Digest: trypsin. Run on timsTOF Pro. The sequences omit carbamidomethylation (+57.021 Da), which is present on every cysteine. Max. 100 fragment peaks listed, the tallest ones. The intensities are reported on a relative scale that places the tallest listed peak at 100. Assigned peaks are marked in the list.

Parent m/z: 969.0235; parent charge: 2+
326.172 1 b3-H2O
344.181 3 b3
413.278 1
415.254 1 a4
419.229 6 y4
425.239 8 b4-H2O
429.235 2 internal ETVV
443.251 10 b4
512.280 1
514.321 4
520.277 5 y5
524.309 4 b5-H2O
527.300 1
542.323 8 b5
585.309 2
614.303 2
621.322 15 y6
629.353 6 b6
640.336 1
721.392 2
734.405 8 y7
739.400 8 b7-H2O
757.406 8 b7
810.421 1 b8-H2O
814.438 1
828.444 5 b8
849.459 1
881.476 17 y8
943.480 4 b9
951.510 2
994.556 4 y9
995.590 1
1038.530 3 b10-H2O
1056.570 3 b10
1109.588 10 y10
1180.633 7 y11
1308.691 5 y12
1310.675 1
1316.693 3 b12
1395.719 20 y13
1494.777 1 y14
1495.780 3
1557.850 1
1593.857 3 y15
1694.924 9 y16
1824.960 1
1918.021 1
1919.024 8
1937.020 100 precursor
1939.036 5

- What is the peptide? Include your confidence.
  LETVVSQADIFITTTGNK (99%)

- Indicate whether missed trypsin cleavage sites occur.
  No missed sites.

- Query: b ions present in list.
  b3, b4, b5, b6, b7, b8, b9, b10 and b12.

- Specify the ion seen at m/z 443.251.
  m/z 443.251, ion b4, the first 4 residues (LETV), charge 1+.

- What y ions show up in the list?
  y4, y5, y6, y7, y8, y9, y10, y11, y12, y13, y14, y15 and y16.